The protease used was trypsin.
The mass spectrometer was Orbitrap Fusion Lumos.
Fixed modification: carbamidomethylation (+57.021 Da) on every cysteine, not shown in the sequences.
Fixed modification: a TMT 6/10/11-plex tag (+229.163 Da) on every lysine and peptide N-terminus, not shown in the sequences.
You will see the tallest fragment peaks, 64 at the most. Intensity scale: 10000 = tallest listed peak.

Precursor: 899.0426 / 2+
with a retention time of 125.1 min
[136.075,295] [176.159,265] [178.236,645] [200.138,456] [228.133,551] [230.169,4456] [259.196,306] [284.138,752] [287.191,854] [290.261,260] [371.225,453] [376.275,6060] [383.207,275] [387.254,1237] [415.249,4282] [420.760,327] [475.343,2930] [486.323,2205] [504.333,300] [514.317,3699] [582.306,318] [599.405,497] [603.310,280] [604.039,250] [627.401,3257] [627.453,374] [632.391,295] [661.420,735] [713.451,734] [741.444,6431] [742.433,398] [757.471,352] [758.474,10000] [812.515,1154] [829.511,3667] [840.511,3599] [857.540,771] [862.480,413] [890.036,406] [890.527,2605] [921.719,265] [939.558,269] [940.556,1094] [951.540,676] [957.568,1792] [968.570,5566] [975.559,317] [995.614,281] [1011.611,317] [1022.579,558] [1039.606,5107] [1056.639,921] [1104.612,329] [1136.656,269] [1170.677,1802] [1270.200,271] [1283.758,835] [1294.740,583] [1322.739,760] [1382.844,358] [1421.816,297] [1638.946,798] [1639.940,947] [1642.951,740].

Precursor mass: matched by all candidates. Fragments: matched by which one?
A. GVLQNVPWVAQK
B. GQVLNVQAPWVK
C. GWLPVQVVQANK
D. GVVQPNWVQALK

B (GQVLNVQAPWVK). For the b and y ions, the match counts are 10 for A, 21 for B, 3 for C and 3 for D.

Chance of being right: 0.99
Fragment ions:
  376.275 y1
  475.343 y2
  661.420 y3
  758.474 y4
  829.511 y5
  957.568 y6
  1056.639 y7
  1170.677 y8
  1283.758 y9
  1382.844 y10
  287.191 b1
  415.249 b2
  514.317 b3
  627.401 b4
  741.444 b5
  840.511 b6
  968.570 b7
  1039.606 b8
  1136.656 b9
  1322.739 b10
  1421.816 b11
  951.540 b7-NH3
  1022.579 b8-NH3
  259.196 a1
  387.254 a2
  486.323 a3
  599.405 a4
  713.451 a5
  812.515 a6
  1011.611 a8
  1294.740 a10
  890.036 p-H2O^2
  890.527 p-NH3^2
  200.138 int. QV-CO
  228.133 int. QV
  284.138 int. PW
  383.207 int. PWV
  230.169 tag ion